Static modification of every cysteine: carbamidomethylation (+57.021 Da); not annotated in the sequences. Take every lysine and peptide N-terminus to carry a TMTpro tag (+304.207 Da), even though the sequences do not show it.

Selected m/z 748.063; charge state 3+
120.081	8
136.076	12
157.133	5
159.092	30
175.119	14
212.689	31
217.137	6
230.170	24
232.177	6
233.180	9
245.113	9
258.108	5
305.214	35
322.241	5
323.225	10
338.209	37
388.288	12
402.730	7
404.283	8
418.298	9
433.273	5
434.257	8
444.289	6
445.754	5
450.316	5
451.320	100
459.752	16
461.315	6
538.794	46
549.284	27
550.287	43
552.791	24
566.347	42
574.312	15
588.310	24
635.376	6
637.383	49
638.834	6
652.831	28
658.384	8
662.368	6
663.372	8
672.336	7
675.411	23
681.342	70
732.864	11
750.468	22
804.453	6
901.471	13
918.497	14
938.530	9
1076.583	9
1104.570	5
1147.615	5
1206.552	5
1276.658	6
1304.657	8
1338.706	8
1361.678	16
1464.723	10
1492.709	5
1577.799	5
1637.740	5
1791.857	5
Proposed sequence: RVDENWAEGMLADK (99%)
Mods: only the fixed ones
Molecular formula: C85[13C]14H158N22[15N]4O30S
Matched intensity: 62%
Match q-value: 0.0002
Taxon: Rattus norvegicus
Observed mass: 2241.167 Da
Matched peaks:
159.092 → imm(W)
258.108 → int(AEG)
305.214 → whole tag
338.209 → b3^2+
402.730 → b4^2+
451.320 → y1
459.752 → b5^2+
461.315 → b1
552.791 → b6^2+
566.347 → y2
588.310 → b7^2+
637.383 → y3
652.831 → b8^2+
658.384 → b3-NH3
672.336 → b9-H2O^2+
675.411 → b3
681.342 → b9^2+
750.468 → y4
804.453 → b4
901.471 → b5-NH3
918.497 → b5
938.530 → y6
1076.583 → a6
1104.570 → b6
1276.658 → a8
1304.657 → b8
1361.678 → b9
1464.723 → a10
1492.709 → b10
1791.857 → b13

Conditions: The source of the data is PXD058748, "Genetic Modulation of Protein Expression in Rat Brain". Sample source (organism): Rattus norvegicus. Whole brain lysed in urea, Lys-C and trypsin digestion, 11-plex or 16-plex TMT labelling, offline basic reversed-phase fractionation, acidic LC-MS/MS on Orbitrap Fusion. Recorded for this sample: material: whole brain. Enzyme used for proteolysis: trypsin. The instrument in this experiment was Orbitrap Fusion; ions were fragmented by HCD.